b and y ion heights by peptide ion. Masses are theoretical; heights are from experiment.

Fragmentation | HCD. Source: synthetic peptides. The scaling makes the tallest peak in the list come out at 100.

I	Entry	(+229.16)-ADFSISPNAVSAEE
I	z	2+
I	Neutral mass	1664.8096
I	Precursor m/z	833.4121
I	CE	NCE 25
148.0604:10% (y1+)
277.1030:37% (y2+)
348.1401:16% (y3+)
435.1722:33% (y4+)
534.2406:13% (y5+)
563.3027:8% (b3+)
650.3347:15% (b4+)
763.4188:71% (b5+)
816.3734:16% (y8+)
850.4508:100% (b6+)
903.4054:13% (y9+)
1061.5465:11% (b8+)
1132.5836:26% (b9+)
1231.6520:41% (b10+)
1389.7212:7% (b12+)
//

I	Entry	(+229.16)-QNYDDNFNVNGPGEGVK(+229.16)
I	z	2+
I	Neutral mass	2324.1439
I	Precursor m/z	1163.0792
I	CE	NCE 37
358.2288:54% (b1+)
376.2757:100% (y1+)
472.2717:40% (b2+)
475.3441:18% (y2+)
532.3656:70% (y3+)
635.3350:22% (b3+)
661.4082:9% (y4+)
718.4297:9% (y5+)
750.3620:63% (b4+)
815.4824:51% (y6+)
865.3889:76% (b5+)
872.5039:61% (y7+)
979.4319:40% (b6+)
986.5468:38% (y8+)
1085.6152:7% (y9+)
1126.5002:23% (b7+)
1199.6582:8% (y10+)
1240.5432:47% (b8+)
1339.6116:13% (b9+)
//

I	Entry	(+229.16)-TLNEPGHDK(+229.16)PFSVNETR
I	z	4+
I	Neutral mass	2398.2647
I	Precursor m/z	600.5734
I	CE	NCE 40
175.1190:78% (y1+)
276.1666:49% (y2+)
331.2179:43% (b1+)
405.2092:5% (y3+)
444.3019:46% (b2+)
484.2733:9% (b9+++)
489.7639:8% (b7++)
519.2521:17% (y4+)
520.2773:12% (y11+++)
547.2774:18% (b8++)
558.3448:100% (b3+)
618.3206:12% (y5+)
653.8694:71% (y9++)
665.6948:5% (b14+++)
687.3875:92% (b4+)
705.3526:26% (y6+)
711.3829:31% (y10++)
725.9064:5% (b9++)
742.3916:6% (b16+++)
779.9124:12% (y11++)
784.4402:11% (b5+)
808.4232:20% (y12++)
841.4617:42% (b6+)
852.4210:18% (y7+)
856.9495:20% (y13++)
949.4738:75% (y8+)
//

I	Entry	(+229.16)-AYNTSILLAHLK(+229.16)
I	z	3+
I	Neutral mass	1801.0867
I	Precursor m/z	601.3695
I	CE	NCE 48
301.2073:34% (b1+)
313.7130:12% (y3++)
349.2315:3% (y4++)
376.2757:100% (y1+)
464.2707:37% (b2+)
489.3598:85% (y2+)
578.3136:42% (b3+)
626.4187:22% (y3+)
679.3613:37% (b4+)
697.4558:15% (y4+)
766.3933:84% (b5+)
810.5399:5% (y5+)
879.4774:30% (b6+)
992.5614:13% (b7+)
1105.6455:2% (b8+)
//

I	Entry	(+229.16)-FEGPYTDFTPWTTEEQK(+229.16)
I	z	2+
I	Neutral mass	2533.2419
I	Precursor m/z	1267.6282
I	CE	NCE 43
376.2757:61% (y1+)
377.2386:73% (b1+)
504.3343:44% (y2+)
506.2812:100% (b2+)
563.3027:67% (b3+)
633.3769:26% (y3+)
660.3555:13% (b4+)
762.4195:12% (y4+)
823.4188:25% (b5+)
863.4672:19% (y5+)
924.4664:14% (b6+)
964.5148:20% (y6+)
1039.4934:75% (b7+)
1186.5618:13% (b8+)
1247.6470:29% (y8+)
1287.6095:12% (b9+)
//

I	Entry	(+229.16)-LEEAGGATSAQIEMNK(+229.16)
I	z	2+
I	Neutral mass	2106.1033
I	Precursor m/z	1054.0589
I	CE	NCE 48
343.2543:85% (b1+)
376.2757:35% (y1+)
472.2969:100% (b2+)
490.3187:19% (y2+)
601.3395:73% (b3+)
621.3591:14% (y3+)
672.3766:25% (b4+)
729.3980:23% (b5+)
750.4017:7% (y4+)
786.4195:42% (b6+)
857.4566:21% (b7+)
863.4858:3% (y5+)
958.5043:8% (b8+)
1045.5364:7% (b9+)
1116.5735:4% (b10+)
1244.6320:3% (b11+)
//

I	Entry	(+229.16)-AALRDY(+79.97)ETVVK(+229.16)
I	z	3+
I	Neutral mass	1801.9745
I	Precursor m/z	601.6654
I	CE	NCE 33
301.2073:10% (b1+)
321.2184:42% (b4++)
372.2444:10% (b2+)
376.2757:76% (y1+)
378.7319:45% (b5++)
475.3441:100% (y2+)
485.3285:14% (b3+)
500.2467:18% (b6++)
564.7681:47% (b7++)
574.4125:34% (y3+)
615.2919:35% (b8++)
659.8339:7% (y8++)
664.8261:51% (b9++)
675.4603:38% (y4+)
714.3603:38% (b10++)
716.3759:14% (y9++)
751.8945:18% (y10++)
804.5028:10% (y5+)
1047.5325:6% (y6+)
1162.5594:12% (y7+)
1427.7133:5% (b10+)
//

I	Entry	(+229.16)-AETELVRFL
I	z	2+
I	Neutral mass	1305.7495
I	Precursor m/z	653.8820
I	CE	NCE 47
132.1019:4% (y1+)
279.1703:16% (y2+)
301.2073:36% (b1+)
430.2499:39% (b2+)
435.2714:10% (y3+)
514.8005:4% (b7++)
531.2976:32% (b3+)
534.3398:11% (y4+)
647.4239:8% (y5+)
660.3402:100% (b4+)
773.4243:33% (b5+)
776.4665:2% (y6+)
872.4927:8% (b6+)
877.5142:6% (y7+)
1006.5568:2% (y8+)
//

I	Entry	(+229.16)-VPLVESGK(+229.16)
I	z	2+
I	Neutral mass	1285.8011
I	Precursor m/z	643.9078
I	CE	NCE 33
329.2386:97% (b1+)
376.2757:5% (y1+)
433.2972:7% (y2+)
479.7922:15% (y7++)
520.3292:15% (y3+)
539.3754:5% (b3+)
638.4438:6% (b4+)
649.3718:14% (y4+)
748.4402:11% (y5+)
767.4865:4% (b5+)
854.5185:1% (b6+)
861.5243:3% (y6+)
958.5771:100% (y7+)
//